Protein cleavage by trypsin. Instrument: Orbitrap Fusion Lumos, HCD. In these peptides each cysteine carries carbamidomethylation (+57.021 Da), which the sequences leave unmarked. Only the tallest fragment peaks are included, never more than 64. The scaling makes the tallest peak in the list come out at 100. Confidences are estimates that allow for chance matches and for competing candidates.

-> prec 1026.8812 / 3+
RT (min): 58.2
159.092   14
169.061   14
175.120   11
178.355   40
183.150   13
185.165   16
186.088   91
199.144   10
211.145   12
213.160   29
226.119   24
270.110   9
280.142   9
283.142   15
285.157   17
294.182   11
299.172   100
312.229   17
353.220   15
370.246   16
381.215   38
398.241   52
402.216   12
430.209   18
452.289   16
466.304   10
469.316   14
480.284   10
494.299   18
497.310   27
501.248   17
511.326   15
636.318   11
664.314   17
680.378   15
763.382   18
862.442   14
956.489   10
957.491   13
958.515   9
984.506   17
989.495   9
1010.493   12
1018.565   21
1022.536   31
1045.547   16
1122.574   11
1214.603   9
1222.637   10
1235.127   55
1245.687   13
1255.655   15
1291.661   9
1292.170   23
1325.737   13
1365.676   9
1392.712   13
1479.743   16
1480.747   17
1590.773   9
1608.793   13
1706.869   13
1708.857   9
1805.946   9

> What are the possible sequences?
1) GQLVVIPQGFAYVVQSHGNKFEWISFK 99%

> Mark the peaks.
- b3, 299.172
- b2, 186.088
- y21^2, 1235.127
- b4, 398.241
- y3, 381.215
- LV internal, 213.160
- b5, 497.310
- PQ internal, 226.119
- y22^2 isotope, 1292.170
- PQGF internal, 430.209
- y4, 494.299
- LVV internal, 312.229
- PQGFA internal, 501.248
- y12 isotope, 1480.747
- PQGFAY internal, 664.314
- LV-CO internal, 185.165
- y12, 1479.743
- a4, 370.246
- PQG internal, 283.142
- y5, 680.378
- y10, 1255.655
- b2-NH3, 169.061
- a5, 469.316
- immonium W, 159.092
- y14, 1706.869
- IP-CO internal, 183.150
- y11, 1392.712
- IP internal, 211.145
- y19^2, 1122.574
- y2, 294.182
- y7, 956.489
- VV internal, 199.144
- b5-NH3, 480.284
- y15, 1805.946
- y13-NH3, 1590.773
- y22^2, 1291.661

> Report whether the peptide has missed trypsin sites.
1, C-terminal to K20.

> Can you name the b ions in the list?
b2, b3, b4 and b5.